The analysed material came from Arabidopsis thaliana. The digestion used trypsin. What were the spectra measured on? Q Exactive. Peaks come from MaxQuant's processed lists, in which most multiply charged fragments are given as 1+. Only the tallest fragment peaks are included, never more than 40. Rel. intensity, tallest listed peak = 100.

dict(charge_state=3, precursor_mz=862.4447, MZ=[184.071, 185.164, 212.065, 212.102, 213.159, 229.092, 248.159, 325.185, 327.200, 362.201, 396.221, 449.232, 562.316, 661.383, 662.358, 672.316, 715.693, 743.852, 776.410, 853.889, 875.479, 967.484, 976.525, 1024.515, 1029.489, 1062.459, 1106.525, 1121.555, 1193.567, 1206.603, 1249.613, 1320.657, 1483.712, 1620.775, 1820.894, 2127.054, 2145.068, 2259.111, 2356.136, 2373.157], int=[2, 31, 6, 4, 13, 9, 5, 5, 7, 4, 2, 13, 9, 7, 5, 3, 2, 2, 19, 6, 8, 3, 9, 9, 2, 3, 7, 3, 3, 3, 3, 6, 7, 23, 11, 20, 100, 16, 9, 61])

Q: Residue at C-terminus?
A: Lysine, symbol K.

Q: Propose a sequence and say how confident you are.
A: VINNPNITVHYNTETVDVLSNTK [secure]

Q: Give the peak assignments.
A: 2145.068 (y19), 2373.157 (y21), 185.164 (a2), 1620.775 (y14), 2127.054 (y19-H2O), 776.410 (y7), 2259.111 (y20), 213.159 (b2), 449.232 (y4), 1820.894 (y16), 562.316 (y5), 2356.136 (y21-NH3), 229.092 (internal NN), 1024.515 (y18 2+), 976.525 (y9), 875.479 (y8), 661.383 (y6), 327.200 (b3), 1483.712 (y13), 1320.657 (y12), 248.159 (y2), 662.358 (internal PNITVH), 325.185 (internal PNI), 362.201 (y3), 212.102 (internal NP), 967.484 (y17 2+), 1206.603 (y11), 1121.555 (y20-NH3 2+)